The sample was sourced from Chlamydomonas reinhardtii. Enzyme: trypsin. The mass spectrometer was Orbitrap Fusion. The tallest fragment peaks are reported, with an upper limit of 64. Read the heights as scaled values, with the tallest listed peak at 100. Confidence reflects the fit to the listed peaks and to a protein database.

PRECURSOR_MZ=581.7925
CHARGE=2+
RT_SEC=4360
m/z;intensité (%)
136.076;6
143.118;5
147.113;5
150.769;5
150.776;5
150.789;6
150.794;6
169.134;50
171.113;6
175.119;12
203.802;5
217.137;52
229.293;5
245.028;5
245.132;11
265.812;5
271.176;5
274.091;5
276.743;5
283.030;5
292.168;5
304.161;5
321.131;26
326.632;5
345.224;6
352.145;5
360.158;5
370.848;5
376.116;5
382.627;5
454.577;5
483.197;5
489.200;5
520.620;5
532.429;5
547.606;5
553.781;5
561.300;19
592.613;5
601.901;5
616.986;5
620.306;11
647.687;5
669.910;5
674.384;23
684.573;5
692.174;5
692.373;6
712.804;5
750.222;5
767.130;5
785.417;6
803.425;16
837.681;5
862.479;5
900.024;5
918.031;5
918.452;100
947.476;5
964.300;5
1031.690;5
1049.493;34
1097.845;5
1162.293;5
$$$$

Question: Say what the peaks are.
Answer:
175.119,y1+ +R
345.224,y3+ +GL
561.300,y5+ +SE
674.384,y6+ +L
803.425,y7+ +E
918.452,y8+ +D
1049.493,y9+ +M
245.132,b2+ +IM
360.158,b3+ +D
489.200,b4+ +E
271.176,y2-NH3+
785.417,y7-H2O+
217.137,a2+
143.118,int GL-CO
171.113,int GL
376.116,int MDE

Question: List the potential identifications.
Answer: IMDELSEGLR
Assignment confidence: confident, 99%

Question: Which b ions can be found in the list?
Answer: b2, b3 and b4.

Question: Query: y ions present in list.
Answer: y1, y3, y5, y6, y7, y8 and y9.

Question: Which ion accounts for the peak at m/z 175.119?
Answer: That's y1+ at m/z 175.119, in other words the last residue (R), charge 1+.